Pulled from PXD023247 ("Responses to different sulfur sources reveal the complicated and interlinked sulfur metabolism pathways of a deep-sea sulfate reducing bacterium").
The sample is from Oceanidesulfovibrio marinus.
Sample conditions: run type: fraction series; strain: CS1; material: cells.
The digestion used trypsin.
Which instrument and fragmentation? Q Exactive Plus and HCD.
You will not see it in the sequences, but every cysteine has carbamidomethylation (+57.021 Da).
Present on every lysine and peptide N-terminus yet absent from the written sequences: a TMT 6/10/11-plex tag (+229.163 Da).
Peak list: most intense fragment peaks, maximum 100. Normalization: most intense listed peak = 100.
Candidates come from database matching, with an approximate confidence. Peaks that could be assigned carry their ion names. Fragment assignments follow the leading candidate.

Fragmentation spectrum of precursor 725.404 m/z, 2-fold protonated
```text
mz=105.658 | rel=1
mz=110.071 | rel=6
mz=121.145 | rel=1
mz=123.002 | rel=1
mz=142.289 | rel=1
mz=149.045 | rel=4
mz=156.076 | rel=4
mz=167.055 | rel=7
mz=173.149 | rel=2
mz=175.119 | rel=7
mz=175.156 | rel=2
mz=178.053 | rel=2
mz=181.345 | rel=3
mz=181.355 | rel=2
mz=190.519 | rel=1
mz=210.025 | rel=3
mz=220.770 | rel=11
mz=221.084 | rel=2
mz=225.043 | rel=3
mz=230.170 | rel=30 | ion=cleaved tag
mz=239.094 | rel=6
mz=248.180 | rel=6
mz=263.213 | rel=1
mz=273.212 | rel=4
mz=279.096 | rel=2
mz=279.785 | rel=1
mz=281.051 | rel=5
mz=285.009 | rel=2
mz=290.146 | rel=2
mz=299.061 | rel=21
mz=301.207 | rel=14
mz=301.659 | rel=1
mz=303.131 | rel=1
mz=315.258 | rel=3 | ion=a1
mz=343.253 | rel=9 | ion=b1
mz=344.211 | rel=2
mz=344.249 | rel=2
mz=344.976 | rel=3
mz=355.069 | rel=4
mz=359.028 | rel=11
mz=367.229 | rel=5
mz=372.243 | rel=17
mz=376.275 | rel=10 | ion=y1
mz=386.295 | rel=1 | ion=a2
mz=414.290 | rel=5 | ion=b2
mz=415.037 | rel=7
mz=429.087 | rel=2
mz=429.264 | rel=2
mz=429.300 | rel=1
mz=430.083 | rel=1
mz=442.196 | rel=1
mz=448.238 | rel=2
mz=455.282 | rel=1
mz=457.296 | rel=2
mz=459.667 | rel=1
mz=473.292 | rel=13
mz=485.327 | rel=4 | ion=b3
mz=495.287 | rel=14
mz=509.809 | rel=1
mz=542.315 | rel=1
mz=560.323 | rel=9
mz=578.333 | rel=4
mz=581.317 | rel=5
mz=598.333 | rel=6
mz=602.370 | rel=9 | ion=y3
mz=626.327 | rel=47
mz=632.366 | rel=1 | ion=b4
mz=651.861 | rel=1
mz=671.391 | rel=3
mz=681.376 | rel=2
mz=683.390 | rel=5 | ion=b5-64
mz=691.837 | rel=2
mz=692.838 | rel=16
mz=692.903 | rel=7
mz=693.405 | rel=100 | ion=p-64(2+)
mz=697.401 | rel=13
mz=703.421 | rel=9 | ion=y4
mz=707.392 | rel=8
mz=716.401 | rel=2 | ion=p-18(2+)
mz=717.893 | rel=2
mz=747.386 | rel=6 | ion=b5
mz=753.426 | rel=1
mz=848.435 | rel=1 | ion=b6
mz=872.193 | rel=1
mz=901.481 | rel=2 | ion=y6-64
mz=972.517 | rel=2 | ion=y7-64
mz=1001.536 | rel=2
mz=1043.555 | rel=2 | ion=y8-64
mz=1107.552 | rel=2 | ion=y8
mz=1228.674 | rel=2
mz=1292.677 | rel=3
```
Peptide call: LAAM(ox)DTPEK (confidence 0.80); else something else (confidence 0.20)